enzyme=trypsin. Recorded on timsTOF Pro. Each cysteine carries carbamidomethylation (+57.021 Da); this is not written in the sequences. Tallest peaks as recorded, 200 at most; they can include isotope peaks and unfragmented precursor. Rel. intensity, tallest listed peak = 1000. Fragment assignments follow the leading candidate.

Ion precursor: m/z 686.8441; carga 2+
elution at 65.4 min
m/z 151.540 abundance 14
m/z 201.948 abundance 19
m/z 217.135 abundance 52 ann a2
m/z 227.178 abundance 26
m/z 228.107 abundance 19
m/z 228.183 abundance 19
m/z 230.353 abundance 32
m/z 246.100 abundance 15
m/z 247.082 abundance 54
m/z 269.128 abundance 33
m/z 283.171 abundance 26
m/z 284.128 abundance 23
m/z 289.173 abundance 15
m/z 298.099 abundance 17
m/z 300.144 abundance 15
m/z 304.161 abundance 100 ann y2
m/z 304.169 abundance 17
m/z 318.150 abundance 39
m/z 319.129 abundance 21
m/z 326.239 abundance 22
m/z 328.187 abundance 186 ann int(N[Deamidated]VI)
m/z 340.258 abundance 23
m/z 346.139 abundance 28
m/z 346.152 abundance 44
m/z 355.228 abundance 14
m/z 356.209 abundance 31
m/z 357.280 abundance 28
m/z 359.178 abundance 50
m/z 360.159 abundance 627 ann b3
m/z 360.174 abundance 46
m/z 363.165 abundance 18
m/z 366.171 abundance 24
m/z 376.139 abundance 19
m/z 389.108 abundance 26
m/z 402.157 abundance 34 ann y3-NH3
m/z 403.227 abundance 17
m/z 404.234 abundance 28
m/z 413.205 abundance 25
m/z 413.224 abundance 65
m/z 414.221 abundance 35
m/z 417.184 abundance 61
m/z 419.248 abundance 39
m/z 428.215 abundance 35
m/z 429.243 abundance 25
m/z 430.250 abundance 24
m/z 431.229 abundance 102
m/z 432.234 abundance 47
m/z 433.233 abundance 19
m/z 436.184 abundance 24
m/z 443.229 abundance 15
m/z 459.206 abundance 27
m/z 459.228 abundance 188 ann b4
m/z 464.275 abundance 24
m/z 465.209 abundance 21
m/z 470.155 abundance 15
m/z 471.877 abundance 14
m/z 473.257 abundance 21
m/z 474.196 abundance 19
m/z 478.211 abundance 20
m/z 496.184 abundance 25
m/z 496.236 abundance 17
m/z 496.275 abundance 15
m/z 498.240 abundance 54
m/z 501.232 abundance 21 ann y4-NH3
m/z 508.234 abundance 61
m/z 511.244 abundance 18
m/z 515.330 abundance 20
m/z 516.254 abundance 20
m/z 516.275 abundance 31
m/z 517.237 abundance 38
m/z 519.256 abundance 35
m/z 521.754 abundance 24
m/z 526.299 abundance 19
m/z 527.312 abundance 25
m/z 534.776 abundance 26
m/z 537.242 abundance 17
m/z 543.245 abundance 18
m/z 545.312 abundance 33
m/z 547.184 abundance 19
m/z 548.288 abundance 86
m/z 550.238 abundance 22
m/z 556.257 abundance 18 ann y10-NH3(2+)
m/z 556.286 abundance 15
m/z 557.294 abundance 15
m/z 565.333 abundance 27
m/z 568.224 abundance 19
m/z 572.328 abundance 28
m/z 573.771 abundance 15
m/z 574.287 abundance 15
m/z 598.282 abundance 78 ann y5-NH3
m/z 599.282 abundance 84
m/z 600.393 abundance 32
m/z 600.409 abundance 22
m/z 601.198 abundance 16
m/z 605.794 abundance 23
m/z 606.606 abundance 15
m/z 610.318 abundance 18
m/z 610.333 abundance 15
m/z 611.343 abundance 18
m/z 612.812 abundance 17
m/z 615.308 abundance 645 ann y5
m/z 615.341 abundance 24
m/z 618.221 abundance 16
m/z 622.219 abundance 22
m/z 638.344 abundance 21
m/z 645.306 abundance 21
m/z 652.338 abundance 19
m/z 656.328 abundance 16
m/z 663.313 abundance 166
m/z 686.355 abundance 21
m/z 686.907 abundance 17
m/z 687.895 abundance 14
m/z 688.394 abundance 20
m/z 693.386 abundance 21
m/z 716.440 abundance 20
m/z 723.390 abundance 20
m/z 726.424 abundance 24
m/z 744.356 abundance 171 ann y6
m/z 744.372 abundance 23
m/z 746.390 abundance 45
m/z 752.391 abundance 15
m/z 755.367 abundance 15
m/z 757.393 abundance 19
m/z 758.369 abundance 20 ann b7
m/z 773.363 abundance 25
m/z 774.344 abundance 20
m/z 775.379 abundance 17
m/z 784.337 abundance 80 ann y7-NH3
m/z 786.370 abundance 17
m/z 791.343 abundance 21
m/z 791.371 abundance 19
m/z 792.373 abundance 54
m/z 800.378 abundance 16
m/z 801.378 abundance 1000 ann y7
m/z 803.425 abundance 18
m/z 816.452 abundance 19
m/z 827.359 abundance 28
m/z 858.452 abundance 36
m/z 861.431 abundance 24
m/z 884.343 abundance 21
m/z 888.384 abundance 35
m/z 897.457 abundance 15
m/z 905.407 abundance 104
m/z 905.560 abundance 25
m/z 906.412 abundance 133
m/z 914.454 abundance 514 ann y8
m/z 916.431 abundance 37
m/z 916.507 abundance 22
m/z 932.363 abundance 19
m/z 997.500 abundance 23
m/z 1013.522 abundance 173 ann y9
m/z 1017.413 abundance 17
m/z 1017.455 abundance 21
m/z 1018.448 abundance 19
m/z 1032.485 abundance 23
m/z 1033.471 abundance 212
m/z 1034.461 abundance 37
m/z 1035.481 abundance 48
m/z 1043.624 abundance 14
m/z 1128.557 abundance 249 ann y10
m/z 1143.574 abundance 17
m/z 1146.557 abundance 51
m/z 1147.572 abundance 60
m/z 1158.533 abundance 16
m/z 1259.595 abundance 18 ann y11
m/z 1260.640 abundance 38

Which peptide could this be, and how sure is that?
  IMN[Deamidated]VIGEPVDER (prob. 0.99)

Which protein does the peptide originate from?
ATP synthase subunit beta, mitochondrial (atp2, P22068), residues 141 to 152.